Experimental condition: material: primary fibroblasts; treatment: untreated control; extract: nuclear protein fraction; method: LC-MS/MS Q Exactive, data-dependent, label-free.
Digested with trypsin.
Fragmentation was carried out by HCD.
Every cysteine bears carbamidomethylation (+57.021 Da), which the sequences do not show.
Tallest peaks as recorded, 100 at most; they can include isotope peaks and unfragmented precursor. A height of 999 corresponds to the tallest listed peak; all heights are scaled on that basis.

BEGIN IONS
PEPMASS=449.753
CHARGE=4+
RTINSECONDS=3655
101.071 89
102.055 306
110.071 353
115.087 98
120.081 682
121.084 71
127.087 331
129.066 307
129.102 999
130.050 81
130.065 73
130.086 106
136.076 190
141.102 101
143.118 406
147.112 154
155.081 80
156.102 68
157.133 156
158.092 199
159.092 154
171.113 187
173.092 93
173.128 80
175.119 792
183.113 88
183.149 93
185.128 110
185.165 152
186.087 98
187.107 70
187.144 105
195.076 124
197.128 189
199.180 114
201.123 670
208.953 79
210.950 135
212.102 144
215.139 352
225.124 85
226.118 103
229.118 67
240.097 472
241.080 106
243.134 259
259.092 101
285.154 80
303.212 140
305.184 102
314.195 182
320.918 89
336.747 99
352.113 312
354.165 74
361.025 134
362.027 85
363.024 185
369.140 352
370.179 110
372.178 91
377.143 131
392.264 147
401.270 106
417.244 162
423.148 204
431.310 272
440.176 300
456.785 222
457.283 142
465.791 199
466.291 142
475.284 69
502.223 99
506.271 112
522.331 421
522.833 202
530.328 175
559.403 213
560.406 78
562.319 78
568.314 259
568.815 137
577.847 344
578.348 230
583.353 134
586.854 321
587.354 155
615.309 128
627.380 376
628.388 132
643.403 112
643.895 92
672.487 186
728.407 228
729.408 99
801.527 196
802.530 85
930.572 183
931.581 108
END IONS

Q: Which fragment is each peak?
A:
  175.119 y1 +R
  303.212 y2 +K
  431.310 y3 +K
  559.403 y4 +K
  672.487 y5 +L
  336.747 y5++
  801.527 y6 +E
  401.270 y6++
  930.572 y7 +E
  465.791 y7++
  522.331 y8++ +L
  586.854 y9++ +E
  562.319 y14+++
  240.097 b2 +[Gln->pyro-Glu]-QQ
  369.140 b3 +E
  440.176 b4 +A
  158.092 y1-NH3
  392.264 y6-H2O++
  456.785 y7-H2O++
  577.847 y9-H2O++
  352.113 b3-NH3
  423.148 b4-NH3
  212.102 a2
  354.165 internal ELE-H2O
  372.178 internal ELE
  101.071 imm(Q)
  102.055 imm(E)
  457.283 y7-H2O++ 13C
  466.291 y7++ 13C
  522.833 y8++ 13C
  560.406 y4 13C
  578.348 y9-H2O++ 13C
  587.354 y9++ 13C
  802.530 y6 13C
  931.581 y7 13C

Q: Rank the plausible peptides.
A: [Gln->pyro-Glu]-QQEAALELEELKKKR [confident, 99%]